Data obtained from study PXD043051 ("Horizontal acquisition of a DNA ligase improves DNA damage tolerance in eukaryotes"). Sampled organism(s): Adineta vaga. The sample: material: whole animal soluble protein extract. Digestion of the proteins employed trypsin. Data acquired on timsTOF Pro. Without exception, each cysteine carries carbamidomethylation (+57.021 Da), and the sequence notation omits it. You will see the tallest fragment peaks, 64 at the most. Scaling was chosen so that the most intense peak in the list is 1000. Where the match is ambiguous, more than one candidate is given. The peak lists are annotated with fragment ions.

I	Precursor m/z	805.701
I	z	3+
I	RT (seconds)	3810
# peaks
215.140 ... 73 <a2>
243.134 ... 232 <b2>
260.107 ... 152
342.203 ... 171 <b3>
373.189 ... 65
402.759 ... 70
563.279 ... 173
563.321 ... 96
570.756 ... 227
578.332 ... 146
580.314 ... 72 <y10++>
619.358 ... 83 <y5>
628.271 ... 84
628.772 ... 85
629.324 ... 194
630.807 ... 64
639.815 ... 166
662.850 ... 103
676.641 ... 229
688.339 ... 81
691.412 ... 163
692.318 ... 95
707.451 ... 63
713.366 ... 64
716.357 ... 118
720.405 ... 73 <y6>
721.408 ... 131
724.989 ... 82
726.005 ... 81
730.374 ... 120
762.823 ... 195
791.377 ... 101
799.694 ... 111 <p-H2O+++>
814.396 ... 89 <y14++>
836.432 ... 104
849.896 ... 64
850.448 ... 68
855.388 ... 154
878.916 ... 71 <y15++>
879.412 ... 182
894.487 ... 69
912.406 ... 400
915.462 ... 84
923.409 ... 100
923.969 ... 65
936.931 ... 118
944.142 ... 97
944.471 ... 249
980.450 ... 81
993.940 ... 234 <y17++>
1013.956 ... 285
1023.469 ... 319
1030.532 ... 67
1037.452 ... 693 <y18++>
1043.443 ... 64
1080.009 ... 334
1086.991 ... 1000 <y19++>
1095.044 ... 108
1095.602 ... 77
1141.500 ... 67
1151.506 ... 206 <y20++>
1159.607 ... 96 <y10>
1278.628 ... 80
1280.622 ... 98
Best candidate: IEVSDDEDDTHPNIDTPSLFR (0.90)
Explained intensity: 33%; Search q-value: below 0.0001